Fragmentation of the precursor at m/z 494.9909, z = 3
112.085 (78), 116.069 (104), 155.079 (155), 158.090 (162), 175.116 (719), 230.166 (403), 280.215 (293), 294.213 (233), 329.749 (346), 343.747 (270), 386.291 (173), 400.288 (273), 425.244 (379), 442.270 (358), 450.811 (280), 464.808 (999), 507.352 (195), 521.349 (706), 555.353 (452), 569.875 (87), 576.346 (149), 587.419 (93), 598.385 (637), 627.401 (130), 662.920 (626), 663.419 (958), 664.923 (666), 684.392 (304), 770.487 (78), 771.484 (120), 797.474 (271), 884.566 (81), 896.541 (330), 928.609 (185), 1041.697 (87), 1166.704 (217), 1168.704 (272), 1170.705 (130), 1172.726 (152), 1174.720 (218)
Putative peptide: (tmt)-K(tmt)VIELPGIR
Confidence: 0.99
Theoretical neutral mass: 1481.9699 Da
Error: -12.8 ppm
Protein match: Ubiquitin carboxyl-terminal hydrolase 11 (Usp11, Q99K46)
Residues: 131-139
Measured neutral mass: 1481.951 Da
Residues whose order the peaks leave open: none
Fragment assignments:
112.085 → imm(R-17)
155.079 → internal PG
158.090 → y1-17
175.116 → y1
230.166 → cleaved tag
294.213 → b1^2+
343.747 → b2^2+
400.288 → b3^2+
425.244 → y4-17
442.270 → y4
464.808 → b4^2+
521.349 → b5^2+
555.353 → y5
569.875 → b6^2+
587.419 → b1
598.385 → b7^2+
684.392 → y6
797.474 → y7
896.541 → y8
928.609 → b4
1041.697 → b5

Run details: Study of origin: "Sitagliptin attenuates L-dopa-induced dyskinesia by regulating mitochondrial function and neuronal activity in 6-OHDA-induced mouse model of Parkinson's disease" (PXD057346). In terms of species, the sample is from Mus musculus. The sample: run type: fraction series; material: striatum; mixed conditions: vehicle + L-dopa and sitagliptin + L-dopa; fraction: fraction 01. Peptides were generated by digestion with trypsin. The mass spectrometer used was Orbitrap Exploris 240, with HCD as the fragmentation method.